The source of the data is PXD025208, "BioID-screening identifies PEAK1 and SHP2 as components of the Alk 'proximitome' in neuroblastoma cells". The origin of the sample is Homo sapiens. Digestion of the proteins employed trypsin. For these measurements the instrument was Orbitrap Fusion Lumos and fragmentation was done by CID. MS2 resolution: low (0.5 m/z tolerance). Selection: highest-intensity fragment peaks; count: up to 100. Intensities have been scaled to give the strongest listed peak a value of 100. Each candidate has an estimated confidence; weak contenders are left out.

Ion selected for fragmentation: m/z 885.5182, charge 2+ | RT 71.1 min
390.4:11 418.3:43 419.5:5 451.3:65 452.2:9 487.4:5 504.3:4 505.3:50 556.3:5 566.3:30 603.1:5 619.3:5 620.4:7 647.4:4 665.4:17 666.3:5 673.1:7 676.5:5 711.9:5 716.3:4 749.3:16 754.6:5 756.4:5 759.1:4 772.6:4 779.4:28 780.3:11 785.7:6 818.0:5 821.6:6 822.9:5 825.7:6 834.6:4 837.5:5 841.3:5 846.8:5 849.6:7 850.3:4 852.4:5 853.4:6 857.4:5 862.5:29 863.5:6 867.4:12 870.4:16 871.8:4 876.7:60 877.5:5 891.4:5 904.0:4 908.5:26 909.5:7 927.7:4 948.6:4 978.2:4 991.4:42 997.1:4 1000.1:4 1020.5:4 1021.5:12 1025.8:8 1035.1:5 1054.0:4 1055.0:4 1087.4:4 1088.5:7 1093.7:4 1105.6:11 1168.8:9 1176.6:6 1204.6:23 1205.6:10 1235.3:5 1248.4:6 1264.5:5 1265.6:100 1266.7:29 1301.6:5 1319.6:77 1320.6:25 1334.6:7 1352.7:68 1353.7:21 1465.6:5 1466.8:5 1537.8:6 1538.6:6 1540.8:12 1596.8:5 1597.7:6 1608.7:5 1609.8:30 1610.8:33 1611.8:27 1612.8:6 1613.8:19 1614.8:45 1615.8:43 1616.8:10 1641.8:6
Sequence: (+304.21)-LSPFIENVDK(+304.21)
Posterior probability: 0.99
PTMs: a TMTpro tag on the N-terminus and a TMTpro tag on K10 | Elemental formula: C69[13C]14H134N14[15N]4O23 | Precursor mass error: -0.1 ppm | Bond coverage: 9 of 9 | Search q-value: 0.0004 | Source protein: Very large A-kinase anchor protein (CRYBG3, Q68DQ2) | Taxon: Homo sapiens | Stretches of unproven order: none
Identified fragments: a1+ (390.4), b1+ (418.3), b1+ 13C (419.5), y1+ (451.3), y1+ 13C (452.2), b2-H2O+ (487.4), b2+ (505.3), y2+ (566.3), y3-H2O+ (647.4), y3+ (665.4), y3+ 13C (666.3), b4+ (749.3), y4+ (779.4), y4+ 13C (780.3), b5+ (862.5), b5+ 13C (863.5), prec-H2O++ (876.7), y5-NH3+ (891.4), y5+ (908.5), y5+ 13C (909.5), b6+ (991.4), y6+ (1021.5), b7-NH3+ (1088.5), b7+ (1105.6), y7+ (1168.8), a8+ (1176.6), b8+ (1204.6), b8+ 13C (1205.6), y8+ (1265.6), y8+ 13C (1266.7), b9+ (1319.6), b9+ 13C (1320.6), y9-H2O+ (1334.6), y9+ (1352.7), y9+ 13C (1353.7)